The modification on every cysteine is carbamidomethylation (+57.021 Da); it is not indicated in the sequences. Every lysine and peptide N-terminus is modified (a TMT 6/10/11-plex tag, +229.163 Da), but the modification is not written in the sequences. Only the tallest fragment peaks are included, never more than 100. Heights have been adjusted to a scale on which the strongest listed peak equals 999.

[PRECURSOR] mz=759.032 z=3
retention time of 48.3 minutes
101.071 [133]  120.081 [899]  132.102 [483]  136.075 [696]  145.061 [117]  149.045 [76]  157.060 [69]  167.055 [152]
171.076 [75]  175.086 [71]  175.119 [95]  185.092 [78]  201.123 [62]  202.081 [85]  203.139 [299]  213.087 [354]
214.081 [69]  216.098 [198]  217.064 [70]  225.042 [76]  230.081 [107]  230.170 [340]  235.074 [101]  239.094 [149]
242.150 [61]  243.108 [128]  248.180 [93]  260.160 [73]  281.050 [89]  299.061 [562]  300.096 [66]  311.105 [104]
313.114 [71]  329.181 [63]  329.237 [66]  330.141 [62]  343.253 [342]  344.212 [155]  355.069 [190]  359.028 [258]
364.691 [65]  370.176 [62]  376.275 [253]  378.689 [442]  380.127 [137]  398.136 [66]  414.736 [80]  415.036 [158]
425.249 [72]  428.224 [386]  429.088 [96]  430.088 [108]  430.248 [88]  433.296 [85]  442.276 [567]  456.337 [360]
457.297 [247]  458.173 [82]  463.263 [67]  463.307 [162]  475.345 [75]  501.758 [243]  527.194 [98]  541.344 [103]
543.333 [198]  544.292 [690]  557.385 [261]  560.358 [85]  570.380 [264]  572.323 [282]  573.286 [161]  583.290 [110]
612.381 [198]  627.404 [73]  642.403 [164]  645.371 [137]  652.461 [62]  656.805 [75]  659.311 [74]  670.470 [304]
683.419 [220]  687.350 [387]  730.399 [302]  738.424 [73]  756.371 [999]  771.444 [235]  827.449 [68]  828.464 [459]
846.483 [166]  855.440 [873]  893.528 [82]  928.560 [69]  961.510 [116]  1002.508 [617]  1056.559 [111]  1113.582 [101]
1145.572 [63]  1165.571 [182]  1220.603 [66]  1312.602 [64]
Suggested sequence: EANPDVFYM[+15.9949]SLQNSSSGAL, probability 0.99
Modifications: oxidation on M9
Theoretical neutral mass: 2274.0677 Da
Matched intensity: 36%
Bond coverage: 10 of 18
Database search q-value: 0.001
Organism: Oceanidesulfovibrio marinus
Precursor neutral mass: 2274.074 Da
Peptide ends: one end was not made by the enzyme
Interpreted peaks:
101.07	Imm-Q
120.08	Imm-F
132.10	y1
136.08	Imm-Y
203.14	y2
216.10	int(SGA)
230.17	cleaved tag
242.15	y3-H2O
260.16	y3
329.18	y4-H2O
330.14	int(QNS)
380.13	int(YM[+15.9949]S-H2O)
398.14	int(YM[+15.9949]S)
430.25	b2
458.17	int(FYM[+15.9949])
544.29	b3
756.37	b5
827.45	a6
855.44	b6
1002.51	b7
1165.57	b8
1312.60	b9

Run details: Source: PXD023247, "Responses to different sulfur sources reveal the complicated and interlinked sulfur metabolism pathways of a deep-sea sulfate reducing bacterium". organism=Oceanidesulfovibrio marinus. Recorded for this sample: run type: fraction series; strain: CS1; material: cells. Protease used: trypsin. How were the spectra acquired? On Q Exactive Plus, using HCD.